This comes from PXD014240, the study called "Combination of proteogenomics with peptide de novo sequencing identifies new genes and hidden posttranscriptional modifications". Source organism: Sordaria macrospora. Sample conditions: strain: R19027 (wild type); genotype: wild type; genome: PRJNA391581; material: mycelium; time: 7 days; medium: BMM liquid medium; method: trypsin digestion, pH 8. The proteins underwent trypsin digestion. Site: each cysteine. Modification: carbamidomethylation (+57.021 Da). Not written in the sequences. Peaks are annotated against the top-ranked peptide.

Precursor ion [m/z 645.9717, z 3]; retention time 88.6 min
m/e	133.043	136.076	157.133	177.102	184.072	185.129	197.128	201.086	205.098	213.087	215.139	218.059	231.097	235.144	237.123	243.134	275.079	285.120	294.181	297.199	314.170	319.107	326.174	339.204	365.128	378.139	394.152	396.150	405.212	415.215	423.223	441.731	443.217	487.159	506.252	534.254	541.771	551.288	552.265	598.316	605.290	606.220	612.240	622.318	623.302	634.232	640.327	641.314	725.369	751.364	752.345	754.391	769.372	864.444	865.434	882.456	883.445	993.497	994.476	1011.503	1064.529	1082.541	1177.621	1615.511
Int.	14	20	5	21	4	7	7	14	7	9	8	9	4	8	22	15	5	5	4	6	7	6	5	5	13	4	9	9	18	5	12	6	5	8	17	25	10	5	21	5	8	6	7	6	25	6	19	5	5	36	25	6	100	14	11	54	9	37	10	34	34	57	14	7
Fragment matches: 769.37: b7+, 1082.54: b10+, 882.46: b8+, 993.50: b9-H2O+, 751.36: b7-H2O+, 1064.53: b10-H2O+, 1011.50: b9+, 752.35: b7-NH3+, 623.30: b6-NH3+, 237.12: y2+, 552.27: b5-NH3+, 177.10: internal GF-CO, 640.33: b6+, 243.13: internal EI, 864.44: b8-H2O+, 1177.62: b11-H2O+, 133.04: immonium C(cam), 201.09: internal EA, 365.13: internal CGF, 423.22: b4-NH3+, 865.43: b8-NH3+, 994.48: b9-NH3+, 218.06: internal GC, 213.09: internal TE-H2O, 215.14: internal LT, 205.10: internal GF, 612.24: y6+, 314.17: internal AEI, 197.13: internal LT-H2O, 185.13: internal AI, 319.11: internal TGC, 622.32: b6-H2O+, 339.20: b3+, 157.13: internal AI-CO, 415.22: internal LTEA, 641.31: internal PLTEAE, 551.29: b5-H2O+, 275.08: internal GCG, 231.10: internal TE
Candidates: {"QPLTEAEIEAIETGCGFA": 0.90}
Modified residues: only the fixed ones
Elemental formula: C83H130N20O31S
Cleavages seen: 8 of 17
Precursor neutral mass: 1934.893 Da